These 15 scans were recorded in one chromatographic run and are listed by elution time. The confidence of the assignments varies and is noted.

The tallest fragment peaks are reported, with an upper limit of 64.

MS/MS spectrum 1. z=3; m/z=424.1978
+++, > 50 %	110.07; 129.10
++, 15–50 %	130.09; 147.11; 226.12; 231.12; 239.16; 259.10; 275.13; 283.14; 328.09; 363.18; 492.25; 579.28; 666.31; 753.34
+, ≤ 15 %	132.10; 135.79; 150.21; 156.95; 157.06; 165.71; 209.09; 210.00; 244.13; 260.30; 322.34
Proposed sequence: DKHHSSSSSGNK
Confidence: very likely
PTMs: none | Protein match: FACT complex subunit spt16 (dre4, Q8IRG6)
Ion assignments: 147.11 [y1], 492.25 [y5], 579.28 [y6], 666.31 [y7], 753.34 [y8], 244.13 [b2], 129.10 [y1-H2O], 130.09 [y1-NH3], 226.12 [b2-H2O], 363.18 [b3-H2O], 259.10 [SGN internal], 275.13 [HH internal], 110.07 [imm(H)]

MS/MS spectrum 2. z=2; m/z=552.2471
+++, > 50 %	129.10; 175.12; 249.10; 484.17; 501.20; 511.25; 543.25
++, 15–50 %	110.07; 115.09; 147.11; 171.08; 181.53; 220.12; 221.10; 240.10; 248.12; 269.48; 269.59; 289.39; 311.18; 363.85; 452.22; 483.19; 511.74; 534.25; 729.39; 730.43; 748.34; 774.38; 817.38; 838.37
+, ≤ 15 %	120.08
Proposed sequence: not identified

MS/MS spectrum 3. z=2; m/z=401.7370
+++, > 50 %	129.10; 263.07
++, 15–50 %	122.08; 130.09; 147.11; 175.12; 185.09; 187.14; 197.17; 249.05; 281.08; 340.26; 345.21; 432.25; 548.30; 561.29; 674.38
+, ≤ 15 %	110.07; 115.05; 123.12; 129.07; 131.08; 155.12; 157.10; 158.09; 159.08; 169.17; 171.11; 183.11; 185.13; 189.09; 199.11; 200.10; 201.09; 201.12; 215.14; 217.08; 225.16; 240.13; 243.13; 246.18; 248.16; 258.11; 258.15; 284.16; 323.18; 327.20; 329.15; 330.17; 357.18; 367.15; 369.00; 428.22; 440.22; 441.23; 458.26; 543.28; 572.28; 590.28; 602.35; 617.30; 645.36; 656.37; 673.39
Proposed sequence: KIESPTK
Confidence: near certain
PTMs: none
Ion assignments: 147.11 [y1], 248.16 [y2], 345.21 [y3], 432.25 [y4], 561.29 [y5], 674.38 [y6], 458.26 [b4], 656.37 [b6], 129.10 [y1-H2O], 130.09 [y1-NH3], 327.20 [y3-H2O], 543.28 [y5-H2O], 225.16 [b2-NH3], 441.23 [b4-NH3], 330.17 [IES internal]

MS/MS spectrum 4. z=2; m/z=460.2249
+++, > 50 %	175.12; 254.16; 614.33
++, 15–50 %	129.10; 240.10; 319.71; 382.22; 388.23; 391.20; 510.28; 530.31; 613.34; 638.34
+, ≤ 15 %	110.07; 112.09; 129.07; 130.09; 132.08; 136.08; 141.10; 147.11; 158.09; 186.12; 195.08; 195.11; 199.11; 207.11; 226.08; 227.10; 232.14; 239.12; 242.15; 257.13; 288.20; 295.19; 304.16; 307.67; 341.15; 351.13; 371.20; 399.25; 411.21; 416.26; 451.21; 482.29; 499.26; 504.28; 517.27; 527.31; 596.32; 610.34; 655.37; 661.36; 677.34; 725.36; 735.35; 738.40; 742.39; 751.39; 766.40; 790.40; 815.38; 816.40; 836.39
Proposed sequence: NQM[Oxidation]NQLR
Confidence: very likely
PTMs: oxidation on M3 | Protein match: Pre-rRNA-processing protein TSR1 homolog (Tsr1, Q9VP47)
Ion assignments: 175.12 [y1], 288.20 [y2], 416.26 [y3], 530.31 [y4], 677.34 [y5], 158.09 [y1-NH3], 613.34 [y5-CH4SO], 226.08 [b2-NH3], 112.09 [imm(R-NH3)]

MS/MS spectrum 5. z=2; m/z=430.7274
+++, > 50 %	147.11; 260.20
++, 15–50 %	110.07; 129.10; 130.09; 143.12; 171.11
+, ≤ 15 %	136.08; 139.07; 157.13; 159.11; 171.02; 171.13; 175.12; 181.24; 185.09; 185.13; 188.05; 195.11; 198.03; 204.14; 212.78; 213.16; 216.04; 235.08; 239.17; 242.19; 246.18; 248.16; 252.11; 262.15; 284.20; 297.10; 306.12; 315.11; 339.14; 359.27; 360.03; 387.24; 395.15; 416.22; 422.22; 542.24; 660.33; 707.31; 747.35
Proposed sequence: none found

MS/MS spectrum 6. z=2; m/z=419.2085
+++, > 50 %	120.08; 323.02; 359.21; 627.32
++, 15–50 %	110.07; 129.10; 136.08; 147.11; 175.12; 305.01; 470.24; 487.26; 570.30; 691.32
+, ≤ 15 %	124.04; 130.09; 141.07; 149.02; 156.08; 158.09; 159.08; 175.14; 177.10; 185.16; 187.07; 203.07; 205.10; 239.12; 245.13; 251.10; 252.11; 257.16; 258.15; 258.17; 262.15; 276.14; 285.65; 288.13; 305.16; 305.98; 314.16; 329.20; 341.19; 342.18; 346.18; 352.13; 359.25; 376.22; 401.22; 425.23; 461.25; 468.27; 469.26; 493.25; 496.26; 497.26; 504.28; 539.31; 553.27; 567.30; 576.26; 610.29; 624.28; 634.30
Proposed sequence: not identified

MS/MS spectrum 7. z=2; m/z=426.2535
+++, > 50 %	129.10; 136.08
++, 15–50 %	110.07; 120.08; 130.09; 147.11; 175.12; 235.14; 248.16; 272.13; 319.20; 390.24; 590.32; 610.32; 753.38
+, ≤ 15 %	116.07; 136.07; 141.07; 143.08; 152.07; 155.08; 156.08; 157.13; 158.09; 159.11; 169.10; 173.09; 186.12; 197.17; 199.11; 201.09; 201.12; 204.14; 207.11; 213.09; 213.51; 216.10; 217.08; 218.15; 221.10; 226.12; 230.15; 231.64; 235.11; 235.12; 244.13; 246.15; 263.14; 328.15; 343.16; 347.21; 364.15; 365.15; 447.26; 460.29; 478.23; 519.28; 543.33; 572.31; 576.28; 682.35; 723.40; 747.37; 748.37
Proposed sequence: KIYSNVK
Confidence: likely
Ion assignments: 147.11 [y1], 447.26 [y4], 610.32 [y5], 723.40 [y6], 129.10 [y1-H2O], 130.09 [y1-NH3], 478.23 [IYSN internal], 136.08 [imm(Y)]

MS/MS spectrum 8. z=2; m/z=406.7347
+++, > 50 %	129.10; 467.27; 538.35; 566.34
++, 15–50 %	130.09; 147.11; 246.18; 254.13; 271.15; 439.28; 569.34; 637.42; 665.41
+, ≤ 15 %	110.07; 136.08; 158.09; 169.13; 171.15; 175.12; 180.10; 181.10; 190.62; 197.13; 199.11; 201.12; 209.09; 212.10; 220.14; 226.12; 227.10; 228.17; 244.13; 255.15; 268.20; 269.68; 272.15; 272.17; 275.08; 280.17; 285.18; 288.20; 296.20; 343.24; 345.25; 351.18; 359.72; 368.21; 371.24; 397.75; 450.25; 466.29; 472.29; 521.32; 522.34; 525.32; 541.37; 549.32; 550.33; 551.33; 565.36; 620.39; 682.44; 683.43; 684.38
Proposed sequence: not identified

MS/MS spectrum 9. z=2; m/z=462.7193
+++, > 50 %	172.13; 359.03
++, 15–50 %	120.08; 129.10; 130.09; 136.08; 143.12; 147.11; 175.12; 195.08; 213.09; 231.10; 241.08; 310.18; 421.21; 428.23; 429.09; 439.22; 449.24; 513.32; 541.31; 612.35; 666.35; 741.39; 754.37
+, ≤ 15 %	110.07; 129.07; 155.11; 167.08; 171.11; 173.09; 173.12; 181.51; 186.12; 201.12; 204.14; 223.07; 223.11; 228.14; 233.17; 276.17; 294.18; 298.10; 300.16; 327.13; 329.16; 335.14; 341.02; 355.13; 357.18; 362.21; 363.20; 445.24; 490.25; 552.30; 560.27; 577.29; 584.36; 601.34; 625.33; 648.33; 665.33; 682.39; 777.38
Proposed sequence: EEGGLEYK
Confidence: very likely
PTMs: none
Ion assignments: 147.11 [y1], 310.18 [y2], 439.22 [y3], 552.30 [y4], 666.35 [y6], 129.10 [y1-H2O], 130.09 [y1-NH3], 421.21 [y3-H2O], 648.33 [y6-H2O], 777.38 [y7-H2O], 241.08 [b2-H2O], 298.10 [b3-H2O], 355.13 [b4-H2O], 231.10 [a2], 228.14 [GGL internal], 300.16 [GLE internal], 357.18 [EGGL internal], 136.08 [imm(Y)]

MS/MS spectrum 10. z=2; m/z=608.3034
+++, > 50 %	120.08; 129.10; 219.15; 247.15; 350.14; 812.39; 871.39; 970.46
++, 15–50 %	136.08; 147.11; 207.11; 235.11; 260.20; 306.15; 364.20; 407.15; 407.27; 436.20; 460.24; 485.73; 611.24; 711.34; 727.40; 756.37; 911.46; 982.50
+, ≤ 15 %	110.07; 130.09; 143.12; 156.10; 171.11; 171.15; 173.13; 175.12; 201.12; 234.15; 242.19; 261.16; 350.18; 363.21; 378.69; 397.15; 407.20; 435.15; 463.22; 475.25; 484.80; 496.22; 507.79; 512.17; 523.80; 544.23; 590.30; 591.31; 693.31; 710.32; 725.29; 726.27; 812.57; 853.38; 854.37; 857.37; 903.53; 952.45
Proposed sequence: KYVNTDSFGGK
Confidence: long shot
Next best: FVVNGSHDVNK, long shot
More than one sequence is compatible with the scan.
Ion assignments (best match): 147.11 [y1], 261.16 [y3], 711.34 [y7], 129.10 [y1-H2O], 130.09 [y1-NH3], 693.31 [y7-H2O], 120.08 [imm(F)], 136.08 [imm(Y)]
Likely also present: AYAVTGQTYSR (2+, m/z 608.80): 175.12 [y1], 235.11 [b2], 306.15 [b3], 812.39 [y7], 911.46 [y8], 982.50 [y9]

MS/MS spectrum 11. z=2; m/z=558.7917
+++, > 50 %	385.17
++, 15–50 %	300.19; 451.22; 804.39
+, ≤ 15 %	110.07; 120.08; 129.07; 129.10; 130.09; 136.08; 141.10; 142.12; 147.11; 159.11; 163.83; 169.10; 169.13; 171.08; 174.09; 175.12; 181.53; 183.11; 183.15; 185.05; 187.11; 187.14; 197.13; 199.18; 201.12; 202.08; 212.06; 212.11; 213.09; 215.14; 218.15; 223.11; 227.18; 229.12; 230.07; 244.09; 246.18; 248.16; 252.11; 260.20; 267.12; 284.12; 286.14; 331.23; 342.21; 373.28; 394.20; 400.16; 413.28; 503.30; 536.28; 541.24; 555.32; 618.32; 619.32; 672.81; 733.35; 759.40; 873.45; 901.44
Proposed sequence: no confident match

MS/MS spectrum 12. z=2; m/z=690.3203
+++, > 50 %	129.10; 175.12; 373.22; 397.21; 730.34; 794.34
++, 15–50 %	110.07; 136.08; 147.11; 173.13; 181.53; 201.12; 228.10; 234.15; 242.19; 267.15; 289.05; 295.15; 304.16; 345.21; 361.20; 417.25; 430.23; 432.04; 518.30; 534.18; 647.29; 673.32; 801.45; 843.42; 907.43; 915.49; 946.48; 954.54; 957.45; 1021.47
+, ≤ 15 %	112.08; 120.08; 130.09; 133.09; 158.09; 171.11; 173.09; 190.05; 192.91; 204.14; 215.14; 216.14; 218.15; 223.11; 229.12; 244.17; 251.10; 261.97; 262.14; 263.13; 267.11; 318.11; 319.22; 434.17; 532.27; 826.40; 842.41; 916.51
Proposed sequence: [Acetyl]-M[Oxidation]QM[Oxidation]NPSVTIER
Confidence: very likely
PTMs: acetylation on the N-terminus, oxidation on M1 and oxidation on M3 | Protein match: Methyl-CpG binding domain protein-like, isoform C (MBD-like, A0A0B4KGZ0)
Ion assignments: 175.12 [y1], 304.16 [y2], 417.25 [y3], 518.30 [y4], 801.45 [y7], 915.49 [y8], 190.05 [b1], 318.11 [b2], 158.09 [y1-NH3]

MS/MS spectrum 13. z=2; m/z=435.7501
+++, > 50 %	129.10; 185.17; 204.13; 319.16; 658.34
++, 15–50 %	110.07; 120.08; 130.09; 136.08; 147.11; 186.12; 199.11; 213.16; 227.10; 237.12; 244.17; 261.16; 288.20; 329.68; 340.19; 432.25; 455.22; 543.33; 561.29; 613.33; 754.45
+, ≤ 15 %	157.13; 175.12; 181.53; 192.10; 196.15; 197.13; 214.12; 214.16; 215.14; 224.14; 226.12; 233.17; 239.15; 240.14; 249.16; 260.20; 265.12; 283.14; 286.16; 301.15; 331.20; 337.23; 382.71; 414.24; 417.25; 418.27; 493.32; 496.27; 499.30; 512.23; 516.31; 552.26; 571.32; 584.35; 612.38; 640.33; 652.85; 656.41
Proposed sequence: not identified

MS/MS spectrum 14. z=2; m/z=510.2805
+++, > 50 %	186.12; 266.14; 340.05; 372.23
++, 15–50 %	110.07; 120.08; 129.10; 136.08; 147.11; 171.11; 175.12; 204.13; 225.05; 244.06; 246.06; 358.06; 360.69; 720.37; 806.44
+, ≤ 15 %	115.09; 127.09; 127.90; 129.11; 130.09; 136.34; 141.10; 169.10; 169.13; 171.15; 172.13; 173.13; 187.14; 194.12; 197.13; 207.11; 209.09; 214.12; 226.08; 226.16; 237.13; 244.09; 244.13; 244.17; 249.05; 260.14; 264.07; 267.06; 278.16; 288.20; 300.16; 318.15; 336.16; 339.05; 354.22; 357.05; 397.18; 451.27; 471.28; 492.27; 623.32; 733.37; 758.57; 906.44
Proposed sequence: NVSFTVPAGK
Confidence: toss-up
Ion assignments: 147.11 [y1], 204.13 [y2], 372.23 [y4], 806.44 [y8], 214.12 [b2], 129.10 [y1-H2O], 130.09 [y1-NH3], 278.16 [y6-NH3++], 186.12 [a2], 318.15 [SFT-H2O internal], 336.16 [SFT internal], 120.08 [imm(F)]

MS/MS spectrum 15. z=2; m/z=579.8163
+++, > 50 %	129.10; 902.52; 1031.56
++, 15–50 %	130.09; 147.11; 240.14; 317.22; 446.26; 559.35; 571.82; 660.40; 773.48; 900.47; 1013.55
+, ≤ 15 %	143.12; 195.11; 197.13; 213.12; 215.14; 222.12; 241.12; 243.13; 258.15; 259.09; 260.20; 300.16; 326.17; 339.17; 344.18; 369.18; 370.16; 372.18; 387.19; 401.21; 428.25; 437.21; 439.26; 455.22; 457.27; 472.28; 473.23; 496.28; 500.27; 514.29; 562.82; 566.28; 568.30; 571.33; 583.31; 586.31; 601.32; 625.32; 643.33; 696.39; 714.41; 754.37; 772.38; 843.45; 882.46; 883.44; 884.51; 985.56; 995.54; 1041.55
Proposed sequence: not identified

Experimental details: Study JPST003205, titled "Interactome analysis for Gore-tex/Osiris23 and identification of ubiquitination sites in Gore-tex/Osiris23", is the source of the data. Sample source (organism): Drosophila melanogaster. The sample: strain: Schneider 2 (S2) cells; material: cultured cells; medium: Sf-900II serum-free medium. Protein cleavage by trypsin.